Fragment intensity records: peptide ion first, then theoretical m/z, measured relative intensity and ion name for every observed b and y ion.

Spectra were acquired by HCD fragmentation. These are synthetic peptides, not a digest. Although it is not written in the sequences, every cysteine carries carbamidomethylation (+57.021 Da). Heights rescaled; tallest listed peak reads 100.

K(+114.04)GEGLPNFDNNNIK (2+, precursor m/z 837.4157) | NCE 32
147.113/5% [y(1)]|260.197/4% [y(2)]|300.167/8% [b(2)]|
374.240/2% [y(3)]|429.209/18% [b(3)]|486.231/6% [b(4)]|
488.283/4% [y(4)]|538.262/4% [y(9)++]|599.315/39% [b(5)]|
602.326/14% [y(5)]|707.821/2% [b(12)++]|717.353/7% [y(6)]|
864.421/8% [y(7)]|978.464/5% [y(8)]|1072.506/2% [b(9)]|
1075.517/100% [y(9)]|1188.601/6% [y(10)]|1245.622/11% [y(11)]|
1300.592/4% [b(11)]|1374.665/5% [y(12)]|1414.635/3% [b(12)]|
1431.686/6% [y(13)]

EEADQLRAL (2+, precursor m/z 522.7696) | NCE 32
132.102/9% [y(1)]|203.139/8% [y(2)]|259.092/21% [b(2)]|
300.695/3% [y(5)++]|330.130/1% [b(3)]|358.208/3% [y(6)++]|
359.240/50% [y(3)]|472.324/61% [y(4)]|600.383/64% [y(5)]|
715.410/66% [y(6)]|786.447/100% [y(7)]|842.400/3% [b(7)]|
915.489/7% [y(8)]

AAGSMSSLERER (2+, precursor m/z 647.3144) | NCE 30
143.081/37% [b(2)]|175.119/100% [y(1)]|200.103/19% [b(3)]|
287.135/31% [b(4)]|304.162/20% [y(2)]|395.214/12% [y(6)++]|
418.175/12% [b(5)]|438.730/19% [y(7)++]|460.263/58% [y(3)]|
495.737/6% [b(10)++]|504.251/14% [y(8)++]|547.767/20% [y(9)++]|
576.277/62% [y(10)++]|611.796/35% [y(11)++]|789.421/12% [y(6)]|
834.366/4% [b(9)]|876.453/24% [y(7)]|990.467/48% [b(10)]|
1007.494/11% [y(8)]|1094.526/4% [y(9)]|1119.510/64% [b(11)]|
1151.547/5% [y(10)]

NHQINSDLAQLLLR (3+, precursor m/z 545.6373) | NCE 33
175.119/38% [y(1)]|201.147/2% [y(3)++]|252.109/31% [b(2)]|
288.203/34% [y(2)]|304.151/9% [b(5)++]|321.719/2% [y(5)++]|
347.667/9% [b(6)++]|357.237/2% [y(6)++]|380.168/33% [b(3)]|
401.287/64% [y(3)]|405.180/18% [b(7)++]|461.723/9% [b(8)++]|
493.252/37% [b(4)]|497.241/6% [b(9)++]|514.371/91% [y(4)]|
561.270/2% [b(10)++]|607.295/22% [b(5)]|617.812/2% [b(11)++]|
642.430/100% [y(5)]|694.327/7% [b(6)]|713.467/83% [y(6)]|
809.354/96% [b(7)]|826.551/15% [y(7)]|922.438/23% [b(8)]|
941.578/5% [y(8)]|993.475/11% [b(9)]|1028.610/3% [y(9)]|
1121.533/5% [b(10)]|1234.617/1% [b(11)]

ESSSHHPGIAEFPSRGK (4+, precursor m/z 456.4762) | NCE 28
147.113/3% [y(1)]|217.082/2% [b(2)]|272.664/46% [y(5)++]|
346.198/13% [y(6)++]|360.235/1% [y(3)]|386.880/20% [y(11)+++]|
410.173/1% [b(8)++]|446.238/5% [y(8)++]|447.267/25% [y(4)]|
466.715/5% [b(9)++]|478.253/3% [y(13)+++]|502.233/11% [b(10)++]|
507.264/1% [y(14)+++]|531.291/5% [y(10)++]|536.274/6% [y(15)+++]|
544.320/100% [y(5)]|559.597/2% [b(16)+++]|565.285/2% [y(16)+++]|
566.755/12% [b(11)++]|579.817/11% [y(11)++]|648.346/1% [y(12)++]|
665.264/4% [b(6)]|691.389/10% [y(6)]|820.431/7% [y(7)]|
891.468/4% [y(8)]

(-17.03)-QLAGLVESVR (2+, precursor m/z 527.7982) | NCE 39
175.119/29% [y(1)]|225.123/9% [b(2)]|274.187/7% [y(2)]|
296.160/58% [b(3)]|353.182/47% [b(4)]|361.219/31% [y(3)]|
466.266/5% [b(5)]|490.262/68% [y(4)]|589.330/100% [y(5)]|
702.414/14% [y(6)]|759.436/29% [y(7)]|830.473/11% [y(8)]

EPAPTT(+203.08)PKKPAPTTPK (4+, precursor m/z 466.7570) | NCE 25
244.166/4% [y(2)]|272.160/2% [y(5)++]|356.205/11% [y(7)++]|
420.253/2% [y(8)++]|456.929/2% [y(11)+++]|490.612/9% [y(12)+++]|
522.963/100% [y(13)+++]|532.827/9% [y(10)++]|543.314/12% [y(5)]|
546.642/39% [y(14)+++]|578.993/1% [y(15)+++]|614.351/2% [y(6)]|
684.890/3% [y(11)++]|711.404/14% [y(7)]|735.414/3% [y(12)++]|
1064.646/2% [y(10)]

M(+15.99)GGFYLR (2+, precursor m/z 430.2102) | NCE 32
175.119/65% [y(1)]|205.064/35% [b(2)]|262.086/13% [b(3)]|
288.203/90% [y(2)]|299.671/5% [y(4)++]|409.154/1% [b(4)]|
451.266/95% [y(3)]|598.335/50% [y(4)]|655.356/62% [y(5)]|
712.378/100% [y(6)]